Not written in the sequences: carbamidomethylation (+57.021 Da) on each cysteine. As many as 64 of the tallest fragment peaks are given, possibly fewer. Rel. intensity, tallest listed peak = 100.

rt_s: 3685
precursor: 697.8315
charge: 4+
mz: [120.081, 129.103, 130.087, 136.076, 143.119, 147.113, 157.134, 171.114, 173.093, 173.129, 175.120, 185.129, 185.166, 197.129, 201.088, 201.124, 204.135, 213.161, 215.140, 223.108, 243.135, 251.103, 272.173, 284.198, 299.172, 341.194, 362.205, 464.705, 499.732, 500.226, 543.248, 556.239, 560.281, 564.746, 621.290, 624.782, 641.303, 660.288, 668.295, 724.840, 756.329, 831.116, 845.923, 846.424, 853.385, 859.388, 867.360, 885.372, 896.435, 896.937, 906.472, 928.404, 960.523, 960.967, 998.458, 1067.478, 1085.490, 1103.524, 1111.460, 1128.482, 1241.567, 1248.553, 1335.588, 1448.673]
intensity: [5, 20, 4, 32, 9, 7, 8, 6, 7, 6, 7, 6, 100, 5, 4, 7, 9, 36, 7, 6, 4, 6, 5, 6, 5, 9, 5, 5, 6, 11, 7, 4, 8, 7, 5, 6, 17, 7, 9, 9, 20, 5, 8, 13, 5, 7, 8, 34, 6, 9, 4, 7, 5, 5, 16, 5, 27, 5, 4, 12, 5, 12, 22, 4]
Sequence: VIATDKDEGPNAEISYSIEDGNEHGK [0.99]
PTMs: none | Formula: C117H182N32O47 | Theoretical neutral mass: 2787.2835 Da | Bonds covered: 13 of 25 | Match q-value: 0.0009 | From protein: Protocadherin Fat 1 (FAT1, Q14517) | Protein's organism: Homo sapiens | Termini: one end was not made by the enzyme
Fragment assignments:
m/z 185.166: a2+
m/z 213.161: b2+
m/z 885.372: y8+
m/z 136.076: imm(Y)
m/z 1085.490: y10+
m/z 1335.588: y12+
m/z 129.103: y1-H2O+
m/z 756.329: y7+
m/z 641.303: y6+
m/z 998.458: y9+
m/z 1248.553: y11+
m/z 724.840: y13++
m/z 341.194: y3+
m/z 668.295: y12++
m/z 204.135: y2+
m/z 867.360: y8-H2O+
m/z 157.134: IA-CO internal
m/z 859.388: y24+++
m/z 201.124: IS internal
m/z 543.248: y10++
m/z 215.140: EI-CO internal
m/z 173.093: AT internal
m/z 147.113: y1+
m/z 624.782: y11++
m/z 223.108: SY-CO internal
m/z 173.129: IS-CO internal
m/z 185.129: IA internal
m/z 251.103: SY internal
m/z 499.732: y9++
m/z 284.198: b3+
m/z 1067.478: y10-H2O+
m/z 201.088: AE internal
m/z 1448.673: y13+
m/z 130.087: y1-NH3+
m/z 243.135: EI internal

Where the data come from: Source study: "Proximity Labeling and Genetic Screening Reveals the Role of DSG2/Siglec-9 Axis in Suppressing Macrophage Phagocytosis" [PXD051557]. The sample was prepared from Homo sapiens. Conditions of this sample: strain: A375 melanoma cell line; material: cells; extract: streptavidin enrichment of biotinylated proteins. The digest was prepared with trypsin. Tandem mass spectra were obtained on Q Exactive by means of HCD fragmentation.